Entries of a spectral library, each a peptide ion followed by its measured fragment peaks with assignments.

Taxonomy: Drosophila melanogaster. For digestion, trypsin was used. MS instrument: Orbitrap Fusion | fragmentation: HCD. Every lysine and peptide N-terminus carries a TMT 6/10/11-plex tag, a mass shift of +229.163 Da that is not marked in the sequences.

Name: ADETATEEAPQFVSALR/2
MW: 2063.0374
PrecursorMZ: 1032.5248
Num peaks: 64
158.092 6 y1-NH3
175.119 45 y1
188.159 6
198.123 5 PQ-CO internal
226.118 39 PQ internal
230.170 64 intact tag
271.176 9 y2-NH3
273.212 25 a1
288.203 6 y2
301.207 29 b1
318.233 5
344.249 9
345.191 6
359.240 8 y3
373.186 27 PQF internal
416.233 100 b2
429.245 5 y4-NH3
444.260 6
446.272 16 y4
465.224 9
472.255 13 PQFV internal
517.281 23 a3
538.750 6
545.276 47 b3
545.340 9 y5
602.298 7
618.329 14 a4
628.313 6 b4-H2O
630.324 5 PQFVSA internal
646.324 35 b4
689.366 10 a5
692.409 8 y6
717.361 34 b5
790.414 6 a6
800.398 9 b6-H2O
818.409 21 b6
900.493 7 y8-NH3
917.520 36 y8
919.457 6 a7
929.441 7 b7-H2O
947.451 29 b7
988.557 41 y9
1011.014 11
1023.521 7 precursor-H2O^2+
1024.021 21 precursor-NH3^2+
1048.499 8 a8
1076.494 45 b8
1117.599 19 y10
1129.520 6 b9-H2O
1147.531 51 b9
1246.642 9 y11
1247.645 11 y11 M+1
1347.689 12 y12
1348.693 15 y12 M+1
1418.727 11 y13
1419.730 15 y13 M+1
1519.779 8 y14
1520.782 13 y14 M+1
1631.810 5
1648.817 10 y15
1649.820 16 y15 M+1
1764.847 8
1906.920 11
1907.921 15
Confidence in the match: 99%